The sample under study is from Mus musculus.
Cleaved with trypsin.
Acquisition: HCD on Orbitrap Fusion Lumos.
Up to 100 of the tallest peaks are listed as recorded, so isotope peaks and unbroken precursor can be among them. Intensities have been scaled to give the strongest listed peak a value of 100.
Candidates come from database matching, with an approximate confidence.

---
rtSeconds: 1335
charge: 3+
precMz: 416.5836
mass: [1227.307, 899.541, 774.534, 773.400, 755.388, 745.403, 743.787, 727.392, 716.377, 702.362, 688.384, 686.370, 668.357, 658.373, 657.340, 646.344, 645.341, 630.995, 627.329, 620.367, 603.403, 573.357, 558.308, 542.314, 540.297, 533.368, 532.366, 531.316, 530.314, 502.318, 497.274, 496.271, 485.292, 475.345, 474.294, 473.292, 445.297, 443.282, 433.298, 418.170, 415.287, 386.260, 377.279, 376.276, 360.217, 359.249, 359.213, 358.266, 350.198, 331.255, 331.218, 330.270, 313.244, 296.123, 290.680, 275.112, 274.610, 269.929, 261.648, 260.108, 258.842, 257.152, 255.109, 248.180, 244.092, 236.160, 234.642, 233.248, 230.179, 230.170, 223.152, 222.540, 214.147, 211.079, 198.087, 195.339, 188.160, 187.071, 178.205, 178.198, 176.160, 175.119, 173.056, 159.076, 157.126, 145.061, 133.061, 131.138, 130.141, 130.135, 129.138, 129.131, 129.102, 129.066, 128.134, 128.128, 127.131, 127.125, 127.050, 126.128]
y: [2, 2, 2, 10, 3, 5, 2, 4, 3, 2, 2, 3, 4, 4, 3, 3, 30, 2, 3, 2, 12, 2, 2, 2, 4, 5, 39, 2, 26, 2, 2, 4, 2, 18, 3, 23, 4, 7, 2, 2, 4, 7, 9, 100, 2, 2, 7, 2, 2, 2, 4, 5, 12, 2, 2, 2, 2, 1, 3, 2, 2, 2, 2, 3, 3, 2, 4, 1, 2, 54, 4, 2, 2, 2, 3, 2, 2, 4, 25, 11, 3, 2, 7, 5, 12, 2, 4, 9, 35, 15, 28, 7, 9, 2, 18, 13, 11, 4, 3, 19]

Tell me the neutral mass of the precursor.
By the relation M = (m/z − 1.00728) × 3, M is 1246.729 Da.

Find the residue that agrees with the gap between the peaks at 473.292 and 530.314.
Observed difference: 57.022. Matching residue: glycine (G). Residue mass: 57.021.

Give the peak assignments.
376.276: y1
475.345: y2
532.366: y3
603.403: y4
473.292: b2
530.314: b3
645.341: b4
716.377: b5
773.400: b6
358.266: y1-H2O
359.249: y1-NH3
627.329: b4-H2O
755.388: b6-H2O
445.297: a2
502.318: a3
688.384: a5
745.403: a6
129.066: AG internal
145.061: GD-CO internal
159.076: DA-CO internal
173.056: GD internal
187.071: DA internal
244.092: GDA internal
415.287: K(+229.16)G internal
230.170: tag ion
126.128: tag reporter
127.125: tag reporter
127.131: tag reporter
128.128: tag reporter
128.134: tag reporter
129.131: tag reporter
129.138: tag reporter
130.135: tag reporter
130.141: tag reporter
131.138: tag reporter
377.279: y1 isotope
474.294: b2 isotope
531.316: b3 isotope
533.368: y3 isotope
646.344: b4 isotope

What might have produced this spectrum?
DK(+229.16)GDAGVK(+229.16) (high, 99%)

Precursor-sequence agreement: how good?
Theory gives m/z 416.5835; the error is then +0.2 ppm.

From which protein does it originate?
D-beta-hydroxybutyrate dehydrogenase, mitochondrial (Bdh1, Q80XN0), residues 90 to 97.